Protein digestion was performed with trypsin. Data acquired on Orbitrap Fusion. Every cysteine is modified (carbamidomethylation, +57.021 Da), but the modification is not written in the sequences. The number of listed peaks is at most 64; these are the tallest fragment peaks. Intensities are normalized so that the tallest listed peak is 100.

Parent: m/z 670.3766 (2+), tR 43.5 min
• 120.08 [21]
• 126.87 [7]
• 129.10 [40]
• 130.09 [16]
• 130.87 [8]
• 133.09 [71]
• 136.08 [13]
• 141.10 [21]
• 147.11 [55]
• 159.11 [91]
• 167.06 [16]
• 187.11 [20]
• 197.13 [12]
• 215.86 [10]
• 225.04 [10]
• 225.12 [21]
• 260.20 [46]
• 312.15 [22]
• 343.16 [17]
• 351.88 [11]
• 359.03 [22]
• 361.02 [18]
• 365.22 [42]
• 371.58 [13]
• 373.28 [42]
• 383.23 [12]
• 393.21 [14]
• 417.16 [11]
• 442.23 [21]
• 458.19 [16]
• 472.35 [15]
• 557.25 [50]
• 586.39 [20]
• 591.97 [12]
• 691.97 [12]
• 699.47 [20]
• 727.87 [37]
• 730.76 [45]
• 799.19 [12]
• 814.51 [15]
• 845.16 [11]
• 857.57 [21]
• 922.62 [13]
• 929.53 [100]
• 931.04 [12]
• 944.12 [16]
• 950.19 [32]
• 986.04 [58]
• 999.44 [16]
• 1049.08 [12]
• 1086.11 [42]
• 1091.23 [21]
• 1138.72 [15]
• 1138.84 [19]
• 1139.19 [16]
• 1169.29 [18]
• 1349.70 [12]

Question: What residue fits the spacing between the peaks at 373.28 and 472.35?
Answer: A difference of 99.07 is observed; it matches valine (V), residue mass 99.07.

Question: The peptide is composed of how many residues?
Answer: Length: 12 residues.

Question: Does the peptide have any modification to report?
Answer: Yes. To report: cyclisation to pyroglutamate on the N-terminus.

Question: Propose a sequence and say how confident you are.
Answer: [-17.0265]-QLSVDDLNVLIK
Certainty: confident, 99%

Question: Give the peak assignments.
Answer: y1-H2O (129.10); y1-NH3 (130.09); y1 (147.11); a2 (197.13); b2 (225.12); y2 (260.20); b3 (312.15); DLN internal (343.16); y3 (373.28); b4-H2O (393.21); SVDD internal (417.16); DLNV internal (442.23); DDLN internal (458.19); y4 (472.35); y5 (586.39); y6 (699.47); y7 (814.51); y8 (929.53)

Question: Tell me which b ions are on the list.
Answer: b2 and b3.

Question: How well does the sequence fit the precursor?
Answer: The calculated value is m/z 670.3770, and the resulting error is -0.6 ppm.